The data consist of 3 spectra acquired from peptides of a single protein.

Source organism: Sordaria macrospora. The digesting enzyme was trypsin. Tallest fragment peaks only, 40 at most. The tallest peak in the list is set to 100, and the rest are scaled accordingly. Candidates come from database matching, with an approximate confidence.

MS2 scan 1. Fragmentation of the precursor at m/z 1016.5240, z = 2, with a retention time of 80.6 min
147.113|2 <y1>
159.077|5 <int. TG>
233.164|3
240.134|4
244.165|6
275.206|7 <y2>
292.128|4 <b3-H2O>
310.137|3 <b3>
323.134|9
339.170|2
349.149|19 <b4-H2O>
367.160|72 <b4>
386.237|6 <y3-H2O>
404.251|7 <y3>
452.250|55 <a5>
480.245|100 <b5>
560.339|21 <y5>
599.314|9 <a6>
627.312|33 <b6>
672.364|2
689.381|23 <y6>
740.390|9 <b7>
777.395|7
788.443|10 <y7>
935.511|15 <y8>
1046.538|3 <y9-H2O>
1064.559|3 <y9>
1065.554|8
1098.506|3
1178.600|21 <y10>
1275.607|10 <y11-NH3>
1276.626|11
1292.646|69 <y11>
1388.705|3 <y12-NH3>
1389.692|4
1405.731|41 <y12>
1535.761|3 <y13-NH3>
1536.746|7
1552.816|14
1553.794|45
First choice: [-17.0265]-QPTGLFINNEFVEGVEKK
Confidence: 99%

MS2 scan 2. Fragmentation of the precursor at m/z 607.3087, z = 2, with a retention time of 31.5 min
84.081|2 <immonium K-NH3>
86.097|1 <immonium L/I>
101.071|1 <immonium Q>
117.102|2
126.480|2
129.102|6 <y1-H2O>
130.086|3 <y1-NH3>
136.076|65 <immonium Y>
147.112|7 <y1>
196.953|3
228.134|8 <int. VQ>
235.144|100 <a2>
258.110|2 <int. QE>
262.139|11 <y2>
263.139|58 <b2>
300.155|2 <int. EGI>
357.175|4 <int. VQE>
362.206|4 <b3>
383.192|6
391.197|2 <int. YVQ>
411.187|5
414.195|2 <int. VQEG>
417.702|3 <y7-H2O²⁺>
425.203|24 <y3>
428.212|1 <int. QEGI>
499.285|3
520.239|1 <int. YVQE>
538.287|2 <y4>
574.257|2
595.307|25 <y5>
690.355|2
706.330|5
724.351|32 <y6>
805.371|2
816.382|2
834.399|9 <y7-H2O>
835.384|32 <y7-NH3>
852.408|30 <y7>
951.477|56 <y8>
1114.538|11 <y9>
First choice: VYVQEGIYDK
Confidence: 99%

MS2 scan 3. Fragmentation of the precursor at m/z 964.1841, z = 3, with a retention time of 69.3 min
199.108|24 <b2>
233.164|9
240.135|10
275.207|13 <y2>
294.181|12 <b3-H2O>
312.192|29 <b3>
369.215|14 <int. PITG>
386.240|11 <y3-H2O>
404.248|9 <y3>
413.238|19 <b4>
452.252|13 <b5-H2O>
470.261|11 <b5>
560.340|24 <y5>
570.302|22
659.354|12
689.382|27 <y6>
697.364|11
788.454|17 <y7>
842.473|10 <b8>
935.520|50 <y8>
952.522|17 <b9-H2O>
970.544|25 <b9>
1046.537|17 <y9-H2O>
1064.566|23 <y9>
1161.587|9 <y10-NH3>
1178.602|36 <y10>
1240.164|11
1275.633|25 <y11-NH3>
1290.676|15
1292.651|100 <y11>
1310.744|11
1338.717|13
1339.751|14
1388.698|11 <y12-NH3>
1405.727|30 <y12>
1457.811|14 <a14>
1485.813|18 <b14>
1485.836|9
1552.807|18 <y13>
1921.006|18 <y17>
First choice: TPITGPFKQPTGLFINNEFVEGVEKK
Confidence: 99%

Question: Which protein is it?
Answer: Aldehyde dehydrogenase (SMACR_08869, A0A8S8ZEQ2).

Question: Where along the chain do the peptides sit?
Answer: TPITGPFKQPTGLFINNEFVEGVEKK (11-36), QPTGLFINNEFVEGVEKK (19-36), VYVQEGIYDK (306-315).

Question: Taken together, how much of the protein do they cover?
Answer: Coverage 7% (36/494 residues).